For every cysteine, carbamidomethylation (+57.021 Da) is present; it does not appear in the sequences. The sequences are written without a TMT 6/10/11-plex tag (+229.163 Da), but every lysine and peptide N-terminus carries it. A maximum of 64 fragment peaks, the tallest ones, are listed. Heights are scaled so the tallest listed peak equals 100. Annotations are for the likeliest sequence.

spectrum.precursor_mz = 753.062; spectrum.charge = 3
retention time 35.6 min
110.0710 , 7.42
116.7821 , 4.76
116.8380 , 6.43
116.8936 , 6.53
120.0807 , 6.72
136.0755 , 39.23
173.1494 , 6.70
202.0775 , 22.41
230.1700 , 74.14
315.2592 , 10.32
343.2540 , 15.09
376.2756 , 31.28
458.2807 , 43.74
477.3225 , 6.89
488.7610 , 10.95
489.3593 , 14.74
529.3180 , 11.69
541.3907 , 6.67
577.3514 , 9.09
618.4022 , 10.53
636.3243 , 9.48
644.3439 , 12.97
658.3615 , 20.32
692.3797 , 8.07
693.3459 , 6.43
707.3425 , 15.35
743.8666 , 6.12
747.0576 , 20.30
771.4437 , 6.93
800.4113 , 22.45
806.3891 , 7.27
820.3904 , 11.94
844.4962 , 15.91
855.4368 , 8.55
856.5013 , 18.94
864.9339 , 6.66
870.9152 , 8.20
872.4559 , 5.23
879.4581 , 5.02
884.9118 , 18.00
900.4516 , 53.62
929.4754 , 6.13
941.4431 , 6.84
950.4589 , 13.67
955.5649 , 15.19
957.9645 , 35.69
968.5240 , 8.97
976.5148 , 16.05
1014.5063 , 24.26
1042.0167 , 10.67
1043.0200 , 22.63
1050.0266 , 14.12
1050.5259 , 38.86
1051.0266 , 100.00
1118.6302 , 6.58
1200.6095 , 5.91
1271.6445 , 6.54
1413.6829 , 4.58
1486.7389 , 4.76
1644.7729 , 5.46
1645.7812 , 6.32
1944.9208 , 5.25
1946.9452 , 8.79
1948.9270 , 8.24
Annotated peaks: none made
Putative peptide: unknown
Precursor neutral mass: 2256.164 Da

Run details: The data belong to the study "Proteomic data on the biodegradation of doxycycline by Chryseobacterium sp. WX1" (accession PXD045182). The origin of the sample is Chryseobacterium sp. P567. Sample details: strain: WX1; material: cells; time: 24 h; medium: doxycycline degradation medium. Peptides were generated by digestion with trypsin. Fragmentation by HCD; spectra measured on Orbitrap Exploris 480.